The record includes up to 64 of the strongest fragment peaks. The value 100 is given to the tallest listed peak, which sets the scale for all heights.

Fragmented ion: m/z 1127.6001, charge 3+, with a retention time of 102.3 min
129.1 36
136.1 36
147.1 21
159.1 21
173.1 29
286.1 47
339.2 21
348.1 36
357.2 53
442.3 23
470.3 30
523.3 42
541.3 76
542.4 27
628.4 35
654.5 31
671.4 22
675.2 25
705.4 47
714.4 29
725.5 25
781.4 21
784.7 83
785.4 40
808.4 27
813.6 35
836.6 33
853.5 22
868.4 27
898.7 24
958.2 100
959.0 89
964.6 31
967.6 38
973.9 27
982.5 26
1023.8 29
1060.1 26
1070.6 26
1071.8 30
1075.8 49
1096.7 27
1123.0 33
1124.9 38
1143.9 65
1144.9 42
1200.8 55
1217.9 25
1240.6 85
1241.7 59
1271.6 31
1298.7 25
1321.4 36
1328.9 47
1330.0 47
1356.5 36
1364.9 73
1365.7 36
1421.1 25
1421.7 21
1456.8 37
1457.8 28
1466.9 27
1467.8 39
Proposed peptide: TALALAIAQELGSKVPFCPMVGSEVYSTEIKK
Assignment confidence: 99%
Formula: C152H250N36O46S2 | Intensity explained: 47% | Bond coverage: 18 of 31 | Protein match: RuvB-like 1 (Ruvbl1, P60122) | Position in protein: 77-108
Fragment matches: Y immonium 136.1; y1 147.1; b2 173.1; b3 286.1; b4-18 339.2; b4 357.2; a5 442.3; b5 470.3; b6-18 523.3; b6 541.3; b6 M+1 542.4; b7 654.5; y6 705.4; b8 725.5; b9 853.5; y7 868.4; b18-18(2+) 898.7; y17(2+) 958.2; y8 967.6; b10 982.5; y30(3+) 1070.6; y19(2+) 1071.8; y9 1096.7; y21(2+) 1143.9; y11 1240.6; y11 M+1 1241.7; y24(2+) 1328.9; y26(2+) 1421.1; b15 1466.9

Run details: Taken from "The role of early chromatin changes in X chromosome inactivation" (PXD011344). Sample: Mus musculus. The sample: strain: TX1072 female embryonic stem cell line or derived clone; material: embryonic stem cell nuclear extract; extract: anti-FLAG immunoprecipitation, on-bead digest. The digesting enzyme was trypsin. Setup: Orbitrap Fusion, HCD. Expect fragment mass errors of up to 0.5 m/z.